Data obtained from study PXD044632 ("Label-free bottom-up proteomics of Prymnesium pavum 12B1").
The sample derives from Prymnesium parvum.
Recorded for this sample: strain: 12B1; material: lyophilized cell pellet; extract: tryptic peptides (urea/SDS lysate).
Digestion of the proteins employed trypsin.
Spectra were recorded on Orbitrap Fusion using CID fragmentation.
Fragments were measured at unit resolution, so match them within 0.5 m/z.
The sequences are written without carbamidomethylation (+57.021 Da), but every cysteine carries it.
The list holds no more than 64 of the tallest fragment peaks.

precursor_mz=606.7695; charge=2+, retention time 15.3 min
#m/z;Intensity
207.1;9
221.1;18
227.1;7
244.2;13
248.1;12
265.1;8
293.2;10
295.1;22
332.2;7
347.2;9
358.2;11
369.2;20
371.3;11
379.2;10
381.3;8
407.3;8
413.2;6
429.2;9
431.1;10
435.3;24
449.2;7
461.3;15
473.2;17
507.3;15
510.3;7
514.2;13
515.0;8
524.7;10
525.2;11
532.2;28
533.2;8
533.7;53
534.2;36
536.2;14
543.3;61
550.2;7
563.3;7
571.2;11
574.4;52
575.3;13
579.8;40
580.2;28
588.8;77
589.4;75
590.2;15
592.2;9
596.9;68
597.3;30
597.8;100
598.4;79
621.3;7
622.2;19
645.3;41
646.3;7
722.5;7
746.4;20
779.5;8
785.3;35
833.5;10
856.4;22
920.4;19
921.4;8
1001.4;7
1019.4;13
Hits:
#1 EYSSTATDNPK [0.99]
Modified residues: none
Elemental formula: C50H77N13O22
Precursor mass error: -5.1 ppm
Intensity explained: 26%
From protein: Uncharacterized protein (AB1Y20_001598, A0AB34K876)
Position in protein: 2203-2213
Protein's organism: Prymnesium parvum
Observed mass: 1211.524 Da
Residues whose order the peaks leave open: E1-Y2, P10-K11
Fragment ions: 244.2 y2, 358.2 y3, 473.2 y4, 574.4 y5, 645.3 y6, 746.4 y7, 833.5 y8, 920.4 y9, 293.2 b2, 227.1 y2-NH3, 449.2 b4-H2O, 550.2 b5-H2O, 621.3 b6-H2O, 265.1 a2, 597.8 precursor-H2O++, 575.3 y5 isotope, 646.3 y6 isotope, 921.4 y9 isotope